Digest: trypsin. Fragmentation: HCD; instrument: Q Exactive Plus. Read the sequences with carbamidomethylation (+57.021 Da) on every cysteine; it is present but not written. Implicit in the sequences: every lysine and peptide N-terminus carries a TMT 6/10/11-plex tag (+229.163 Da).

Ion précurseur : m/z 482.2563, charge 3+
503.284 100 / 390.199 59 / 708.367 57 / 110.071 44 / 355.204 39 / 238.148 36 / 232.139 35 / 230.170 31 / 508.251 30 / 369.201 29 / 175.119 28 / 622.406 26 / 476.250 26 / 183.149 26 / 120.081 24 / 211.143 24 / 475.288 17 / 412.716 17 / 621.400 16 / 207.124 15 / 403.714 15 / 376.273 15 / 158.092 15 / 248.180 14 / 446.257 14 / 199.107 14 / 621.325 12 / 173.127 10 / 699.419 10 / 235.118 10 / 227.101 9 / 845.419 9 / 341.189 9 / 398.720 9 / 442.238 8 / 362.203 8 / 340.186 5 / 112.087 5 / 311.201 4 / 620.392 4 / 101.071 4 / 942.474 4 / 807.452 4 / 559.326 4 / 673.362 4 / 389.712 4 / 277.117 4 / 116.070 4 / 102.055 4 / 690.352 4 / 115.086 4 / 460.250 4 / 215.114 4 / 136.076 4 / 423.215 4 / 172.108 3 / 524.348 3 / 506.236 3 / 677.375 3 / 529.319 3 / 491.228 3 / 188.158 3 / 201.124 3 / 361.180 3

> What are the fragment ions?
175.12 y1 +R | 232.14 y2 +G | 361.18 y3 +E | 508.25 y4 +F | 621.33 y5 +I | 708.37 y6 +S | 845.42 y7 +H | 423.22 y7(2+) | 942.47 y8 +P | 390.20 b1 +C | 503.28 b2 +I | 369.20 b4(2+) +PH | 412.72 b5(2+) +S | 158.09 y1-17 | 215.11 y2-17 | 491.23 y4-17 | 690.35 y6-18 | 403.71 b5-18(2+) | 460.25 b6-18(2+) | 362.20 a1 | 475.29 a2 | 476.25 precursor-18(3+) | 173.13 int SI-28 | 183.15 int IP-28 | 201.12 int SI | 207.12 int PH-28 | 211.14 int IP | 235.12 int PH | 277.12 int FE | 102.06 immonium E | 110.07 immonium H | 112.09 immonium R-17 | 120.08 immonium F | 230.17 cleaved tag

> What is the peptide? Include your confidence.
CIPHSIFEGR (prob. 0.99)